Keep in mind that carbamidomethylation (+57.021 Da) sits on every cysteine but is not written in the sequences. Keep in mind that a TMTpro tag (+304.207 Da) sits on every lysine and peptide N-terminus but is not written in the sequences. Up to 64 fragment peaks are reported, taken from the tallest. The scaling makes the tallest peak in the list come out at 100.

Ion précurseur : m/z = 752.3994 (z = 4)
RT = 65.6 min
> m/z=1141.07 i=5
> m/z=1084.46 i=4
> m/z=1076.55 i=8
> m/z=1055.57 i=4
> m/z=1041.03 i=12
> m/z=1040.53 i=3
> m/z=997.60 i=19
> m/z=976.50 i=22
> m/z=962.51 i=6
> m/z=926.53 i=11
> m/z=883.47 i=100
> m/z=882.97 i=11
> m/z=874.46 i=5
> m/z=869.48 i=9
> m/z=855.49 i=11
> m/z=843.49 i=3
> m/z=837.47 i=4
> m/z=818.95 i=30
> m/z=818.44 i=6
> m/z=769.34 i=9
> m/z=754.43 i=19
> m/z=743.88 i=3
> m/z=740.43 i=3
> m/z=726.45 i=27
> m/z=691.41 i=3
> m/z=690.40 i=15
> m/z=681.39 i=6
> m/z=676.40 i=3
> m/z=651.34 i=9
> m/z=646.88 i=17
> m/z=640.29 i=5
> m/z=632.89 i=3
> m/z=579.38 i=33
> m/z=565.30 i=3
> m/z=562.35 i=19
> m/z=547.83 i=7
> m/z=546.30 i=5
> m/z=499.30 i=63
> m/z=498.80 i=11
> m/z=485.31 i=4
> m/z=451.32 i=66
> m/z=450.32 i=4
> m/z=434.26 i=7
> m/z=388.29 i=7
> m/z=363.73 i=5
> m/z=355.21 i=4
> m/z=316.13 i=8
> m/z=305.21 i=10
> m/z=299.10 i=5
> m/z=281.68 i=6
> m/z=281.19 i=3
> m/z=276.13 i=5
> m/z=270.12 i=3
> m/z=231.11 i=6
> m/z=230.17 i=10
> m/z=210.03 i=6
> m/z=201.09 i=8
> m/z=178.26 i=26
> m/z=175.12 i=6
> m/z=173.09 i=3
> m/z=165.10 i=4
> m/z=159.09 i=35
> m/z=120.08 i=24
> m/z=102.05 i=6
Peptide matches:
1. EMKPPTSQEEWEAEFQK (confidence 0.99)
PTMs: only the fixed ones
Monoisotopic mass: 3005.5626 Da
Precursor error: +2.0 ppm
Backbone bonds with an ion: 15 of 16
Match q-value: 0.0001
Assigned peaks: 883.47 b10(2+) | 451.32 y1 | 499.30 b3(2+) | 159.09 W immonium | 579.38 y2 | 818.95 b9(2+) | 726.45 y3 | 120.08 F immonium | 976.50 b11(2+) | 997.60 b3 | 562.35 y2-NH3 | 754.43 b8(2+) | 646.88 b6(2+) | 690.40 b7(2+) | 1041.03 b12(2+) | 855.49 y4 | 926.53 y5 | 305.21 intact tag | 316.13 internal-EW | 1076.55 b13(2+) | 201.09 internal-EA | 547.83 b4(2+) | 434.26 b1 | 281.68 y2-NH3(2+) | 102.05 E immonium | 681.39 b7-H2O(2+) | 276.13 internal-FQ | 640.29 internal-PPTSQE | 1141.07 b14(2+) | 874.46 b10-H2O(2+) | 363.73 y3(2+) | 837.47 y4-H2O | 1055.57 y6 | 355.21 y3-NH3(2+) | 173.09 internal-EA-CO | 565.30 b2

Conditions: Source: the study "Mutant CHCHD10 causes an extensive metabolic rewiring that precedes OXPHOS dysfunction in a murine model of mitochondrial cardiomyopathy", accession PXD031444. Species sampled: Mus musculus. Sample conditions: material: heart. The digest was prepared with trypsin. Spectra were acquired by HCD fragmentation; the instrument was Orbitrap Fusion Lumos.